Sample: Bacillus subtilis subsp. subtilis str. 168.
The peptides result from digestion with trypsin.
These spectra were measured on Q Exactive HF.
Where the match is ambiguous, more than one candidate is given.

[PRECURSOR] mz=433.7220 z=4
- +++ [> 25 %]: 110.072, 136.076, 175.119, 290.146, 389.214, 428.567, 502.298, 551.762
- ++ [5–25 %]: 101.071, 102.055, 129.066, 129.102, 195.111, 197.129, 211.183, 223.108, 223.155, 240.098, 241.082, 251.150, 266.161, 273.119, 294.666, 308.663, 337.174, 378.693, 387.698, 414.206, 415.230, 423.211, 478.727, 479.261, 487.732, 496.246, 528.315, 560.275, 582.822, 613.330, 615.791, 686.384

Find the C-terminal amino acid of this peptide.
Arginine, i.e. R.

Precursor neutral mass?
1730.859 Da [(m/z − 1.00728) × 4].

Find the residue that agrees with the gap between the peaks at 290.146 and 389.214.
The step is 99.068; valine (V) has residue mass 99.068 and matches it.

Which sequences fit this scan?
KHSLSYEEQQLVDR
Confidence: 0.99

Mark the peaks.
175.119 is y1 | 290.146 is y2 | 389.214 is y3 | 195.111 is y3^2 | 502.298 is y4 | 266.161 is b2 | 423.211 is b7^2 | 487.732 is b8^2 | 551.762 is b9^2 | 615.791 is b10^2 | 273.119 is y2-NH3 | 613.330 is y5-NH3 | 414.206 is b7-H2O^2 | 478.727 is b8-H2O^2 | 101.071 is imm Q | 102.055 is imm E | 110.072 is imm H | 136.076 is imm Y

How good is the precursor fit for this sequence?
The calculated m/z equals 433.7220; accordingly, the error equals +0.1 ppm.

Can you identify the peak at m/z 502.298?
The signal at m/z 502.298 is annotated y4: the last 4 residues (LVDR), charge 1+.

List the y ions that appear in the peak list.
y1, y2, y3 and y4.

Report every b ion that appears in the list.
b2, b7, b8, b9 and b10.